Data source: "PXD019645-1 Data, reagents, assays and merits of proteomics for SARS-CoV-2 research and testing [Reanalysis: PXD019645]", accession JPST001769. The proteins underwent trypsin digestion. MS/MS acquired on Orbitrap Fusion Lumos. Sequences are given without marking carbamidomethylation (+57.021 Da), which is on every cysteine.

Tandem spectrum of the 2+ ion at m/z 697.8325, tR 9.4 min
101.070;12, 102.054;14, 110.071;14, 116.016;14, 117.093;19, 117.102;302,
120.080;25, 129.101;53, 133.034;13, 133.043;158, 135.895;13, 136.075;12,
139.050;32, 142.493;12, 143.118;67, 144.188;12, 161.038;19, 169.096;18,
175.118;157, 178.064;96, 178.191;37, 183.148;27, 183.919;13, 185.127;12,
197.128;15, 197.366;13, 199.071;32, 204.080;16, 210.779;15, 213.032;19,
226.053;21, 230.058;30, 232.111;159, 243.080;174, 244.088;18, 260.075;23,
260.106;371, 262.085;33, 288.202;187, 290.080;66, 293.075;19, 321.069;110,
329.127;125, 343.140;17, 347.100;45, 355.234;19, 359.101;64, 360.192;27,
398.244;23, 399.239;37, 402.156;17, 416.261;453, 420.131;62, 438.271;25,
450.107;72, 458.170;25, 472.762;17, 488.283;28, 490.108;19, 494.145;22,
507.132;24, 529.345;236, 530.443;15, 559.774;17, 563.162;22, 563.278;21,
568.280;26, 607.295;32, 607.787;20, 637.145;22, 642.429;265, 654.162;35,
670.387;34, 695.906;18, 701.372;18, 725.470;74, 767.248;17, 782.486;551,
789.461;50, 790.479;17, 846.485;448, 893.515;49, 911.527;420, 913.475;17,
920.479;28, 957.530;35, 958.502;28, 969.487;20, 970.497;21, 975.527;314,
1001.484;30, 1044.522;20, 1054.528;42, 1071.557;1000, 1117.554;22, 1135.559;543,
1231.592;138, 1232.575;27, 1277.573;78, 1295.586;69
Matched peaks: 101.07 [Q immonium], 102.05 [E immonium], 133.04 [C(cam) immonium], 175.12 [y(1)], 232.11 [a(2)], 260.11 [b(2)], 262.09 [int. CE-CO], 288.20 [y(2)], 290.08 [int. CE], 293.08 [int. CC-CO], 321.07 [int. CC], 347.10 [int. CEG], 355.23 [int. LIQ], 416.26 [y(3)], 420.13 [b(3)], 450.11 [int. CCE], 507.13 [int. CCEG], 529.35 [y(4)], 559.77 [y(9)-NH3^2], 568.28 [y(9)^2], 642.43 [y(5)], 725.47 [y(6)-CH4SO], 782.49 [y(7)-CH4SO], 789.46 [y(6)], 846.49 [y(7)], 911.53 [y(8)-CH4SO], 958.50 [y(8)-NH3], 975.53 [y(8)], 1071.56 [y(9)-CH4SO], 1117.55 [y(9)-H2O], 1135.56 [y(9)], 1231.59 [y(10)-CH4SO], 1277.57 [y(10)-H2O], 1295.59 [y(10)]
ID: VCCEGM[Oxidation]LIQLR
Reliability: 99%
Elemental formula: C56H99N17O18S3; Precursor mass error: -0.8 ppm; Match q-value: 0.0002; Order not fixed by the main ion series: none